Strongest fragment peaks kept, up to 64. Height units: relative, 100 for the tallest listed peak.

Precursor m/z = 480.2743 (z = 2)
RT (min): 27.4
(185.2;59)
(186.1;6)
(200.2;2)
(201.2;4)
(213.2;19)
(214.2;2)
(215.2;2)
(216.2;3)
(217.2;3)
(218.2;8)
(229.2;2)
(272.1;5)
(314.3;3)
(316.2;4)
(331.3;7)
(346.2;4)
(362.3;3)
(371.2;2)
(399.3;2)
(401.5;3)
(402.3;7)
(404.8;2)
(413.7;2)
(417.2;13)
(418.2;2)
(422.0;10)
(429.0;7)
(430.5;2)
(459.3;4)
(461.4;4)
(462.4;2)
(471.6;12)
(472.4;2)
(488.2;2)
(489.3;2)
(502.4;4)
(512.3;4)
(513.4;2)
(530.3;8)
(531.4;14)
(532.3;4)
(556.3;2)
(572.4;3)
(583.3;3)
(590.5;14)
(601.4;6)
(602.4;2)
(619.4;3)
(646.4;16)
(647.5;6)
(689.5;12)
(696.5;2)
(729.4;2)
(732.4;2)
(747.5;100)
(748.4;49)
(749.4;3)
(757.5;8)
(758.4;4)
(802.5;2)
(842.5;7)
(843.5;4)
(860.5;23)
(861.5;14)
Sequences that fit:
#1 VLTDEALAK [very strong]
Formula: C42H74N10O15; Calculated monoisotopic mass: 958.5335 Da; Explained intensity: 70%; Cleavages seen: 7 of 8; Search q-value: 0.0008; Observed mass: 958.534 Da; Residues whose order the peaks leave open: A8-K9
Fragment annotation:
a2 185.2
y2-H2O 200.2
y2-NH3 201.2
b2 213.2
y2 218.2
y3 331.3
y4 402.3
y8-H2O²⁺ 422.0
prec-H2O²⁺ 471.6
a5 530.3
y5 531.4
y5+i 532.3
a6 601.4
y6 646.4
y6+i 647.5
y7-H2O 729.4
y7 747.5
y7+i 748.4
y8-H2O 842.5
y8 860.5
y8+i 861.5

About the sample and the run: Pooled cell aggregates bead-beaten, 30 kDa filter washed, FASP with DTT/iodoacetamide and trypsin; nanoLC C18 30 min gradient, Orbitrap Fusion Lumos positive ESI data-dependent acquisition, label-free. Recorded for this sample: organism: enrichment culture (Acetobacterium wieringae and Comamonas sp.); material: cells; medium: H2/bicarbonate minimal medium; treatment: no isoprene; time: 10 days. Digestion: trypsin. Mass spectrometer: Orbitrap Fusion Lumos. Fragmentation method: HCD. Fragments were measured at unit resolution, so match them within 0.5 m/z.